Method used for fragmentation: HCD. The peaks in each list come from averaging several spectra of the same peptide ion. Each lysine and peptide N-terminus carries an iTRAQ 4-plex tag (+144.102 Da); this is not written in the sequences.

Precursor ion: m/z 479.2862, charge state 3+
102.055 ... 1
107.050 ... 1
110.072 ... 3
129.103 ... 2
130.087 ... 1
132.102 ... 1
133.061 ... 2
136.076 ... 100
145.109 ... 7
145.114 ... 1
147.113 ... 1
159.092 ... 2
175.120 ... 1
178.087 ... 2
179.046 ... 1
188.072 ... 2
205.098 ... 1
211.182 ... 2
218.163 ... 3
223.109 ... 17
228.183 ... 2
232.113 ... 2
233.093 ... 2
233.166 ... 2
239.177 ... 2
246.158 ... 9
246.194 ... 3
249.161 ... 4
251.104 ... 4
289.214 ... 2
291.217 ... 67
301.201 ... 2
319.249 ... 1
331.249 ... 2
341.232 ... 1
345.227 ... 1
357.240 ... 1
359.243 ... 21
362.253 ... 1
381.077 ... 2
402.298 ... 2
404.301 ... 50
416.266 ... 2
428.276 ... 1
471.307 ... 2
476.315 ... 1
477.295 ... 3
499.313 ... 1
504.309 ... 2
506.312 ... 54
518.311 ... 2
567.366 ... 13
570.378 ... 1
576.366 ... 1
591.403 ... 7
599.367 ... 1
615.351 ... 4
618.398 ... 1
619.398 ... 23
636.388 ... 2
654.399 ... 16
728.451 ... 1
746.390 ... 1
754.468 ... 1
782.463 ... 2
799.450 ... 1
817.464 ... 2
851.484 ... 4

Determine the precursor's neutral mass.
1434.837 Da, obtained as 3 × (m/z − 1.00728).

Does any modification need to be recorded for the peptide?
No reportable modification.

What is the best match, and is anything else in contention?
TLFLYSYLK (confidence 99%)

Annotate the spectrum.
[(291.217, "y(1)"), (404.301, "y(2)"), (567.366, "y(3)"), (654.399, "y(4)"), (817.464, "y(5)"), (246.158, "b(1)"), (359.243, "b(2)"), (506.312, "b(3)"), (619.398, "b(4)"), (782.463, "b(5)"), (636.388, "y(4)-H2O"), (799.450, "y(5)-H2O"), (341.232, "b(2)-H2O"), (851.484, "b(6)-H2O"), (218.163, "a(1)"), (331.249, "a(2)"), (591.403, "a(4)"), (754.468, "a(5)"), (223.109, "internal-YS-CO"), (233.093, "internal-YS-H2O"), (251.104, "internal-YS"), (136.076, "imm(Y)"), (145.109, "tag ion")]

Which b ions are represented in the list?
b1, b2, b3, b4 and b5.